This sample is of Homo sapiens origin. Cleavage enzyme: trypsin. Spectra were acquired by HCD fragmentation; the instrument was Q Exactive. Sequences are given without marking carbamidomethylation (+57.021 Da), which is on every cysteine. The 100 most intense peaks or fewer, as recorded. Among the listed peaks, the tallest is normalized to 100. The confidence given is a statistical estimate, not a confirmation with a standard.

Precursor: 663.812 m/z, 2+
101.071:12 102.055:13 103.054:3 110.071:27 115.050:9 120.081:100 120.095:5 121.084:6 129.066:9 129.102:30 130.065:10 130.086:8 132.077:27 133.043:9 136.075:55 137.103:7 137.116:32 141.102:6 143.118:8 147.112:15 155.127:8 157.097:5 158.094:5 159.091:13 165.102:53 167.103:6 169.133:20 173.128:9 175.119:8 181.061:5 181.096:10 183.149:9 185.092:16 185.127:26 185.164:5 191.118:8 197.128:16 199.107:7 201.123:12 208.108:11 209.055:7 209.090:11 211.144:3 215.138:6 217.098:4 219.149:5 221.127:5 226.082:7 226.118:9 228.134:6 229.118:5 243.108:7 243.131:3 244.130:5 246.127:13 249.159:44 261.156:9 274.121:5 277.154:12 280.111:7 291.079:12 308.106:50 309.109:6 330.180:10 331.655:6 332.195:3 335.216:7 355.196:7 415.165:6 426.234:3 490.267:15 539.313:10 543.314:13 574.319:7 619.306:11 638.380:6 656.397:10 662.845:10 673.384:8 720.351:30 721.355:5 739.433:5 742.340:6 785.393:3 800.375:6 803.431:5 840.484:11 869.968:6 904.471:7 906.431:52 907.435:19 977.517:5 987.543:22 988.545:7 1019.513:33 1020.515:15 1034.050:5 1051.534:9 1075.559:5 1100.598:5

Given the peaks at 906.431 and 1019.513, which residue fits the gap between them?
The difference is 113.082, which corresponds to leucine or isoleucine (L/I), residue mass 113.084.

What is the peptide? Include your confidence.
FCIWTESAFR[Label:13C(6)15N(4)]
Confidence: 99%

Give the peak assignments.
immonium E at 102.06; immonium F at 120.08; immonium F isotope at 121.08; immonium C(cam) at 133.04; immonium W at 159.09; y1 at 185.13; a2 at 280.11; b2 at 308.11; b2 isotope at 309.11; y2 at 332.20; y4 at 490.27; y5 at 619.31; y6 at 720.35; y6 isotope at 721.36; y7 at 906.43; y7 isotope at 907.44; y8 at 1019.51; y8 isotope at 1020.52

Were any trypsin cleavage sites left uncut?
Zero missed sites.

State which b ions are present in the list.
b2.

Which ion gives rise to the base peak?
Peak at m/z 120.081, assigned immonium F: the immonium ion of phenylalanine.

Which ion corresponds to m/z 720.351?
Peak at m/z 720.351, assigned y6: the last 6 residues (TESAFR), charge 1+.